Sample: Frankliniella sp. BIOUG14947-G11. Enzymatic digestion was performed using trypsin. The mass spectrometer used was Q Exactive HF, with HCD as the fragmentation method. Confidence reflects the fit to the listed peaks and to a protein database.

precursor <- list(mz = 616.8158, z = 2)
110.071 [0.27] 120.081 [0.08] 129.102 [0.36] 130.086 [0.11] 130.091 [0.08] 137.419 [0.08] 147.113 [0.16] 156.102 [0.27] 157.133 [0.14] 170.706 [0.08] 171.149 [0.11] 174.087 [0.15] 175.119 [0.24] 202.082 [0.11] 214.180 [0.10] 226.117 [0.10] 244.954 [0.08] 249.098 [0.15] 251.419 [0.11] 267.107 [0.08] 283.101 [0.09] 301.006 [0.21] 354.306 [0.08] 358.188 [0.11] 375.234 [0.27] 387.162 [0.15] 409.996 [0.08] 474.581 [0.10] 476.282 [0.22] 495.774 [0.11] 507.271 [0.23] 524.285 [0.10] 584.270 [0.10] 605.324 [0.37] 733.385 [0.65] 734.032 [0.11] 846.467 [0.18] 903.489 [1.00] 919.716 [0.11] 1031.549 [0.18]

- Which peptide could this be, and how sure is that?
  1. NSQGLQETK(lac)R (prob. 90%)

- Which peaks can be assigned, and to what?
  174.087 (a2); 175.119 (y1); 202.082 (b2); 358.188 (y5-H2O++); 375.234 (y2); 387.162 (b4); 476.282 (y3); 507.271 (y8-H2O++); 605.324 (y4); 733.385 (y5); 846.467 (y6); 903.489 (y7); 1031.549 (y8)

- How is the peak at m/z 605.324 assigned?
  The peak at m/z 605.324 belongs to y4, i.e. the last 4 residues (ETKR), charge 1+.